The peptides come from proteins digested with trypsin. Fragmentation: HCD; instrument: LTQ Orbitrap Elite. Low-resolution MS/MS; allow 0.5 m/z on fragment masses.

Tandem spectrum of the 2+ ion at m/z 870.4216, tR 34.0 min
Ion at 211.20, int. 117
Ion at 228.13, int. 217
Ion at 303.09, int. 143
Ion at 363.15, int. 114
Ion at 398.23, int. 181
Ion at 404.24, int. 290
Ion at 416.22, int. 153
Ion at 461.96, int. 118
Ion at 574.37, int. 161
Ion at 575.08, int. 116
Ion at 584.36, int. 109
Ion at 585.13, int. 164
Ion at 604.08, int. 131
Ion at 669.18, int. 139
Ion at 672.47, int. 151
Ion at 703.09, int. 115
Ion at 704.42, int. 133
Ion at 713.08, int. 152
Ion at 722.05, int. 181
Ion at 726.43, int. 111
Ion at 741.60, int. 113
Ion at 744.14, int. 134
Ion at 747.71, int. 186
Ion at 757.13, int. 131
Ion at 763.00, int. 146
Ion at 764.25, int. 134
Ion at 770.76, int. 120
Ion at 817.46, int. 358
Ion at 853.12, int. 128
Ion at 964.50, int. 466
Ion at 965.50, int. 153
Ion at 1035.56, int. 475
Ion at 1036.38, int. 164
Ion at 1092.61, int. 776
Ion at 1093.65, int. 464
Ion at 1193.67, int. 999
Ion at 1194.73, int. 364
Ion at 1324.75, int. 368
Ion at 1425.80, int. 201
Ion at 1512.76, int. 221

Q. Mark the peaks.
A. 211.20 (b2-NH3), 228.13 (b2), 303.09 (y3), 398.23 (b4-H2O), 404.24 (y4), 416.22 (b4), 574.37 (y6), 704.42 (y14-H2O++), 757.13 (y15++), 817.46 (y8), 964.50 (y9), 965.50 (y9 13C), 1035.56 (y10), 1036.38 (y10 13C), 1092.61 (y11), 1093.65 (y11 13C), 1193.67 (y12), 1194.73 (y12 13C), 1324.75 (y13), 1425.80 (y14), 1512.76 (y15)

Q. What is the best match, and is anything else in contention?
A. INSTMTGAFNEGITGAR - very strong, 99%

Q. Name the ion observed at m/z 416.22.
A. m/z 416.22 represents b4, namely the first 4 residues (INST), charge 1+.

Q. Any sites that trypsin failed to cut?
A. None were missed.